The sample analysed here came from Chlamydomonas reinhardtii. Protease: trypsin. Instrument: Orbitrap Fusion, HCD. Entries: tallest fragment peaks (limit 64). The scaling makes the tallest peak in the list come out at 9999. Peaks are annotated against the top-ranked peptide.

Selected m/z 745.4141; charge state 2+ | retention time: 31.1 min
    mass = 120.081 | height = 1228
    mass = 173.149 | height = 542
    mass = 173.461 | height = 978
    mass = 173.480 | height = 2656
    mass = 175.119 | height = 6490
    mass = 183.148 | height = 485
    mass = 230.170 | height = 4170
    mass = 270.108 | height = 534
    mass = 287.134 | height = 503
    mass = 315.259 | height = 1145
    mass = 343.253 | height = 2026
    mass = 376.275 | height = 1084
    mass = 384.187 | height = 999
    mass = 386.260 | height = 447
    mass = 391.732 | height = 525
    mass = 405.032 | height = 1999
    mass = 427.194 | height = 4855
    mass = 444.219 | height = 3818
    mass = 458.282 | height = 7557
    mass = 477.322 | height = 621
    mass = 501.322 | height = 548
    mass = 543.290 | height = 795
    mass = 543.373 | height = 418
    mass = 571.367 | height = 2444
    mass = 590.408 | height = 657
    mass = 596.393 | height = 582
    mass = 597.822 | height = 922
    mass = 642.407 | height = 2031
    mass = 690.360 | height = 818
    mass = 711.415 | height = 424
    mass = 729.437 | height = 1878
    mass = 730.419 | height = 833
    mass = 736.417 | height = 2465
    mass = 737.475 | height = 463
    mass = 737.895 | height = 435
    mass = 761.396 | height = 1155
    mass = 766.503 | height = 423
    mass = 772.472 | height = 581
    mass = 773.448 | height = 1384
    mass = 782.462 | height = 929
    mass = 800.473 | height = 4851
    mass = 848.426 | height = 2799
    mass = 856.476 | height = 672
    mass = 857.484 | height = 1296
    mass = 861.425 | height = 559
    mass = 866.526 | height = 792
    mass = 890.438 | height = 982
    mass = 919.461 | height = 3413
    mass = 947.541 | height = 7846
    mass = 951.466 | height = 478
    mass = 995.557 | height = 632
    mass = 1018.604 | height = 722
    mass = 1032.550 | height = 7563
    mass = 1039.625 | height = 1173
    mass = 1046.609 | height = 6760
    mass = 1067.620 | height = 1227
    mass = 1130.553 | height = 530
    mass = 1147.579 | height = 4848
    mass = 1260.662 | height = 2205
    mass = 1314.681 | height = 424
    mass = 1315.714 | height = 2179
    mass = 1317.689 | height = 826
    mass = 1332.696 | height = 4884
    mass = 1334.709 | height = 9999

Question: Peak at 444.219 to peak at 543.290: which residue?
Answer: The gap amounts to 99.071; the matching residue is valine (V) at residue mass 99.068.

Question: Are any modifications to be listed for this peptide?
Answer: Yes, it bears a TMT 6/10/11-plex tag on the N-terminus.

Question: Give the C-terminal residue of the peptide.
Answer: Arginine (R).

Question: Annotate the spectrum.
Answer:
947.541,b7+
1032.550,y10+
458.282,b2+
1046.609,b8+
175.119,y1+
427.194,y4-NH3+
800.473,b6+
1147.579,y11+
230.170,tag ion
444.219,y4+
919.461,y9+
848.426,y8+
736.417,parent-H2O++
571.367,b3+
1315.714,b11+
642.407,b4+
343.253,b1+
729.437,b5+
120.081,immonium F
761.396,y7+
315.259,a1+
782.462,b6-H2O+
690.360,y6+
543.290,y5+
270.108,internal-PGD
1130.553,y11-NH3+
543.373,a3+

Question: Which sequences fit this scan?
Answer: [TMT6plex]-LDLASAFVPGDR [99%]